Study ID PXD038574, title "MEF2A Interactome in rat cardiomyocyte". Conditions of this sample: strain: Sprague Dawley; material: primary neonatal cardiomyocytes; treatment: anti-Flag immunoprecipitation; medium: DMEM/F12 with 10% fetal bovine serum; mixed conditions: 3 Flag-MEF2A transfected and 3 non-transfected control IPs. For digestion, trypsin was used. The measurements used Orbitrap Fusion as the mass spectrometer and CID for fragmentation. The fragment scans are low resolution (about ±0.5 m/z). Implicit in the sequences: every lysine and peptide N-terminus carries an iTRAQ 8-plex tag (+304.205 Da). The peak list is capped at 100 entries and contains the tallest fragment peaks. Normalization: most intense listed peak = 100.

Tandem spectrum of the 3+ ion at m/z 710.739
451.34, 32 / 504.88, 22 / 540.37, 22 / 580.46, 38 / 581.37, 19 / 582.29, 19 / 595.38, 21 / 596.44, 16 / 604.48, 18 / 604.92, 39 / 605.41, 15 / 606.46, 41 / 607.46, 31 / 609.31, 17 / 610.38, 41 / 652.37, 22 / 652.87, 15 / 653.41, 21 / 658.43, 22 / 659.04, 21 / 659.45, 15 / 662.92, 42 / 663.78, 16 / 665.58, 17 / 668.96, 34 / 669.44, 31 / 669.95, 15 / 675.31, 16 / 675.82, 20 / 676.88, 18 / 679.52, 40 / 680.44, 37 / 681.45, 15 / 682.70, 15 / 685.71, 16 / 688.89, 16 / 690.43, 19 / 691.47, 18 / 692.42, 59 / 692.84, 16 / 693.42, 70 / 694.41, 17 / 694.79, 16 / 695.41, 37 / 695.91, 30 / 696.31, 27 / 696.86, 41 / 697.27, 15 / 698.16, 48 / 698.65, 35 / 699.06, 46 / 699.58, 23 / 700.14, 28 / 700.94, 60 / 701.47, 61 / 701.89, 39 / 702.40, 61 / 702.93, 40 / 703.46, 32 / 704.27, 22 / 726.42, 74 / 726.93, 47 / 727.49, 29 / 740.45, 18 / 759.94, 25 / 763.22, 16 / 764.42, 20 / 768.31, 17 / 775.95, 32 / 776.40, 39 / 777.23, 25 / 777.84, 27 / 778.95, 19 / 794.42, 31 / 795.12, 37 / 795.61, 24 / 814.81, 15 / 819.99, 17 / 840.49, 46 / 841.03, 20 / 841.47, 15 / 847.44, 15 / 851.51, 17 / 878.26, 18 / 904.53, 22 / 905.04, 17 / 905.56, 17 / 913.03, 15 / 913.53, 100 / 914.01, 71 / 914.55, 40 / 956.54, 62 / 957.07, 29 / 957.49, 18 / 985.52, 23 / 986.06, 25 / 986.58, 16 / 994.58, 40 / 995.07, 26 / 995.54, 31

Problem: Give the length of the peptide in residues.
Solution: 11 residues long.

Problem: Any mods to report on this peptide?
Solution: No modifications to list.

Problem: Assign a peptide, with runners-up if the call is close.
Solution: AKEAAEQDVEK - very high

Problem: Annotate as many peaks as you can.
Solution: 451.34 y1 +K | 580.46 y2 +E | 679.52 y3 +V | 794.42 y4 +D | 878.26 y10^2 | 540.37 b5^2 | 604.92 b6^2 +E | 668.96 b7^2 +Q | 726.42 b8^2 +D | 775.95 b9^2 +V | 840.49 b10^2 +E | 581.37 y2+i

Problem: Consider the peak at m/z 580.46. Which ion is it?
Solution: The ion y2 accounts for m/z 580.46: the last 2 residues (EK), charge 1+.

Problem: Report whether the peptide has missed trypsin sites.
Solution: Missed cleavage count: 1; located after K2.